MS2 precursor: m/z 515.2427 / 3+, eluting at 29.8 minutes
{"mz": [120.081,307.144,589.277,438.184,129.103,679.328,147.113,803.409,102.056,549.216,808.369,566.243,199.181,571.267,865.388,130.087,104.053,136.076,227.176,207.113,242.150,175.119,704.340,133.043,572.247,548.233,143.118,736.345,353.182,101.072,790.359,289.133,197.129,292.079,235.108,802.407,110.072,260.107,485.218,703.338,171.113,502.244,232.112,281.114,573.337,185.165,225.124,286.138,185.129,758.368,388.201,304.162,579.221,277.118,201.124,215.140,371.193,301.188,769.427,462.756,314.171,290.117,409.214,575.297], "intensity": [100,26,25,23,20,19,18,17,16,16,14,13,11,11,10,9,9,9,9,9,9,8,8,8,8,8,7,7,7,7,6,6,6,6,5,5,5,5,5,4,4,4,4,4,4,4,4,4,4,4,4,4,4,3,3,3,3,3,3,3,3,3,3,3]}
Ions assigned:
ion	m/z
y1+ +K	147.113
y2+ +C(cam)	307.144
y3+ +M	438.184
y4+ +Q	566.243
y5+ +L	679.328
y6+ +E	808.369
b2+ +KC(cam)	289.133
b3+ +V	388.201
b4+ +N	502.244
b5+ +S	589.277
b6+ +F	736.345
b7+ +E	865.388
y1-H2O+	129.103
y1-NH3+	130.087
y2-NH3+	290.117
y4-H2O+	548.233
y4-NH3+	549.216
y6-H2O+	790.359
b4-NH3+	485.218
b5-H2O+	571.267
b5-NH3+	572.247
b5-H2O++	286.138
int SF-CO	207.113
int C(cam)V-CO	232.112
int SF	235.108
int LQ	242.150
int C(cam)V	260.107
int FE	277.118
int MC(cam)	292.079
int ELQ-H2O	353.182
int ELQ	371.193
imm(Q)	101.072
imm(E)	102.056
imm(M)	104.053
imm(F)	120.081
imm(C(cam))	133.043
Call: KC(cam)VNSFELQMC(cam)K
Posterior probability: 99%
Next best: none close
Mods: carbamidomethylation on C2 and carbamidomethylation on C11
Chemical formula: C64H106N18O20S3
Mass error: +4.5 ppm
Share of listed intensity explained: 75%
Backbone bonds with an ion: 10 of 11
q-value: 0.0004
Protein: Mucin-5AC-like (LOC116293413, A0A6P8HLS4)
Neutral mass: 1542.706 Da
Residues whose order the peaks leave open: K1-C2

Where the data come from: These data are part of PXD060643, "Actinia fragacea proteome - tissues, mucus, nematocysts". Organism(s): Actinia fragacea. Sample details: extract: SDT buffer protein extract, trypsin digest. The protein sample was treated with trypsin for digestion. The peptide ions were fragmented by HCD; the mass spectrometer was Q Exactive HF.